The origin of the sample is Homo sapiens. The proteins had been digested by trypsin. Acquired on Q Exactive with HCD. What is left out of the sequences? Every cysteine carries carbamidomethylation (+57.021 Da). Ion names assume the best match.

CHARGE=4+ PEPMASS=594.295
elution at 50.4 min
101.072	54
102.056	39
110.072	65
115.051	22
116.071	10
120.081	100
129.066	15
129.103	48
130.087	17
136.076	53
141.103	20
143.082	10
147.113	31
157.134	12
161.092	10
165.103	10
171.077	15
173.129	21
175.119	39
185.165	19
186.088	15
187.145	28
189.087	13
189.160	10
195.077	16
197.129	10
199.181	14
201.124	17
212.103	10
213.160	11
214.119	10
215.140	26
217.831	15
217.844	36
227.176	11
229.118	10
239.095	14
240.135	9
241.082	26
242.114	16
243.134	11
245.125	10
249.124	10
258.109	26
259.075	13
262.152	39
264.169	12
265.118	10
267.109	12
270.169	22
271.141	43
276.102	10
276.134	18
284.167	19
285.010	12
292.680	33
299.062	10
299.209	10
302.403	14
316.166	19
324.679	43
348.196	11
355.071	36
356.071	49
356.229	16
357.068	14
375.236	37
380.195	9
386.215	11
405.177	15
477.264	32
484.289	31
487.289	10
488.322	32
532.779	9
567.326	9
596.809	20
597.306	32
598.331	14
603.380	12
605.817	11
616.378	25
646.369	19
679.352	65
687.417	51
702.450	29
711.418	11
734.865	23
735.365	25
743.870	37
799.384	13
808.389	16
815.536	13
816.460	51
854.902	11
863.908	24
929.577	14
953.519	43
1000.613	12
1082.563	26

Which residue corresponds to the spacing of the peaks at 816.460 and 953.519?
Difference 137.059, in line with histidine (H) (residue mass 137.059).

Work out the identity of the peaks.
101.072 (immonium Q), 102.056 (immonium E), 110.072 (immonium H), 120.081 (immonium F), 173.129 (internal-LS-CO), 175.119 (y1), 199.181 (internal-LL-CO), 201.124 (internal-LS), 227.176 (internal-LL), 245.125 (y2-NH3), 258.109 (internal-QE), 262.152 (y2), 267.109 (internal-EH), 276.102 (internal-QM[Oxidation]), 276.134 (internal-FQ), 316.166 (b4++), 356.229 (b2), 375.236 (y3), 380.195 (b5++), 405.177 (internal-EFQ), 477.264 (y8++), 484.289 (b3), 488.322 (y4), 532.779 (y9-H2O++), 567.326 (b4-CH4SO), 596.809 (y10-H2O++), 597.306 (y10-NH3++), 605.817 (y10++), 616.378 (y5), 679.352 (y11++), 687.417 (y6), 734.865 (y12-H2O++), 735.365 (y12-H2O++ isotope), 743.870 (y12++), 799.384 (y13-H2O++), 808.389 (y13++), 816.460 (y7), 863.908 (y14-NH3++), 953.519 (y8), 1082.563 (y9)

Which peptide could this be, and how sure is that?
LK[GG]QM[Oxidation]QEEFQEHEAQLLSR
How sure: almost certain, 99%

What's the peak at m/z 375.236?
mz=375.236; ion=y3; description=the last 3 residues (LSR), charge 1+

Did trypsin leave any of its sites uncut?
No, none.

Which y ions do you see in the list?
y1, y2, y3, y4, y5, y6, y7, y8, y9, y10, y11, y12 and y13.